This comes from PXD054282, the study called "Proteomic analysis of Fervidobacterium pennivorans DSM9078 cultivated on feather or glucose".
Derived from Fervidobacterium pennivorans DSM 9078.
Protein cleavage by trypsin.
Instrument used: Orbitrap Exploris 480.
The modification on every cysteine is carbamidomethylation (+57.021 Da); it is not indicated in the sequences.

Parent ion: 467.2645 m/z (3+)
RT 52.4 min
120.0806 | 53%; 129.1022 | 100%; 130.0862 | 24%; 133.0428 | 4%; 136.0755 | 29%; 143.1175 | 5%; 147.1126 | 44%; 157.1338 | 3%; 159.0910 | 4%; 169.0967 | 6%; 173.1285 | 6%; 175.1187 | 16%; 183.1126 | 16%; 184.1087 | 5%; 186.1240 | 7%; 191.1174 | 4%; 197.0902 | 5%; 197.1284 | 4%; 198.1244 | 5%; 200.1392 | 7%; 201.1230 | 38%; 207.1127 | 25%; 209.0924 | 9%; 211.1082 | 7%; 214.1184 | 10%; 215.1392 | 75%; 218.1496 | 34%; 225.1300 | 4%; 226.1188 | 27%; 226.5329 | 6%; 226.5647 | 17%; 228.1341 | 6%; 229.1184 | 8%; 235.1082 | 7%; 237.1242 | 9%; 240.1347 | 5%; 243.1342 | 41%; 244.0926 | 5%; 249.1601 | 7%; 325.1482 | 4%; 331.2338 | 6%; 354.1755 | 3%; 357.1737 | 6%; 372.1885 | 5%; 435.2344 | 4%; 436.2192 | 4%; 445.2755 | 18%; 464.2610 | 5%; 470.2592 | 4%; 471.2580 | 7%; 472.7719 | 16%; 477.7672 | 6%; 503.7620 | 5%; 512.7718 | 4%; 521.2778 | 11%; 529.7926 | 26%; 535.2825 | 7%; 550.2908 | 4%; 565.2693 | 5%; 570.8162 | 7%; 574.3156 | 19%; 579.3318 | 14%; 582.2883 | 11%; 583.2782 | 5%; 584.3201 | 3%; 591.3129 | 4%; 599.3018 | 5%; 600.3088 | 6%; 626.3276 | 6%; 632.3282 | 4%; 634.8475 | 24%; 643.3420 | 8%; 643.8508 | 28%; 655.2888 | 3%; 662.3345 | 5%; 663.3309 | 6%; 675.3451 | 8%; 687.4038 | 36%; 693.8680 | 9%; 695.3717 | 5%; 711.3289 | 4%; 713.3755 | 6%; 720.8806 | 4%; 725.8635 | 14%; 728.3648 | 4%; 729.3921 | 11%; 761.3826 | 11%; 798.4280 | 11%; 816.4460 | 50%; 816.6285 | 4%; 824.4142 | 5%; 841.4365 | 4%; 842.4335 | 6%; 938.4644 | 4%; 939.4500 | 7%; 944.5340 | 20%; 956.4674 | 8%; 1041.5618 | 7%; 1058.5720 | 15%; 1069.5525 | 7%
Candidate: IEVNKELENLAK
Match probability: 99%
Mods: none | Theoretical neutral mass: 1398.7718 Da | Mass error: -0.1 ppm | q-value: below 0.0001 | Source protein: Ribosomal RNA small subunit methyltransferase H (rsmH, H9UF14) | Location: 214-225
Peak identities:
147.1126: y1
218.1496: y2
331.2338: y3
445.2755: y4
574.3156: y5
687.4038: y6
816.4460: y7
944.5340: y8
472.7719: y8++
1058.5720: y9
529.7926: y9++
579.3318: y10++
643.8508: y11++
243.1342: b2
713.3755: b6
1069.5525: b9
535.2825: b9++
129.1022: y1-H2O
130.0862: y1-NH3
200.1392: y2-H2O
201.1230: y2-NH3
798.4280: y7-H2O
464.2610: y8-NH3++
1041.5618: y9-NH3
521.2778: y9-NH3++
570.8162: y10-NH3++
634.8475: y11-H2O++
695.3717: b6-H2O
215.1392: a2
186.1240: int. VN-CO
211.1082: int. EV-H2O
214.1184: int. VN
228.1341: int. NL
229.1184: int. EV
244.0926: int. EN
354.1755: int. NKE-H2O
357.1737: int. LEN
372.1885: int. NKE
470.2592: int. LENL
471.2580: int. EVNK